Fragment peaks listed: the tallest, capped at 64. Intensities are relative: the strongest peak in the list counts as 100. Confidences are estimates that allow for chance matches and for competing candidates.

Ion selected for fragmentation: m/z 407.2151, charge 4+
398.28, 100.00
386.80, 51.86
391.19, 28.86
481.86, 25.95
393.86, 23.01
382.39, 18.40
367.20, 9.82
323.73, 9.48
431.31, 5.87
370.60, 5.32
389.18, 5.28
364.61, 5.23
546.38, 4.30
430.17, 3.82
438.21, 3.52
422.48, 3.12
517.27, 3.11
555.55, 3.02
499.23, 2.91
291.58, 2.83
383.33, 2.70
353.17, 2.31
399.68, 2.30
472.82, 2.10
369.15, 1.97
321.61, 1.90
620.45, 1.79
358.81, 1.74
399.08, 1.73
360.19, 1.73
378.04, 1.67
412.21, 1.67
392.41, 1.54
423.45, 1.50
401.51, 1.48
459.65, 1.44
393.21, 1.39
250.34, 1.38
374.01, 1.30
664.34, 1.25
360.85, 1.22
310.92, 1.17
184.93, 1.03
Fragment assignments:
ion	m/z
y(6)^2	367.20
y(7)^2 +Q	431.31
y(8)^2 +T	481.86
y(9)^2 +M(+15.99)	555.55
b(2) +(+229.16)-VT	430.17
b(3) +S	517.27
b(3)-H2O	499.23
b(6)-H2O^2	438.21
y(10)-H2O^3 or y(10)-NH3^3	393.86
Best hit: (+229.16)-VTSM(+15.99)TQLNHHGR
Assignment confidence: secure
Precursor mass error: +0.4 ppm; Bonds covered: 5 of 11; Protein: Beta-glucan synthesis-associated protein KRE6 (KRE6, P32486); Residues: 162-173; Neutral mass: 1624.831 Da; Stretches of unproven order: V1-T2, L7-R12

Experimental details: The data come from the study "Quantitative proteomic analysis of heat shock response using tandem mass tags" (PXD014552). The origin of the sample is Saccharomyces cerevisiae. Fragment m/z values are accurate only to about 0.5.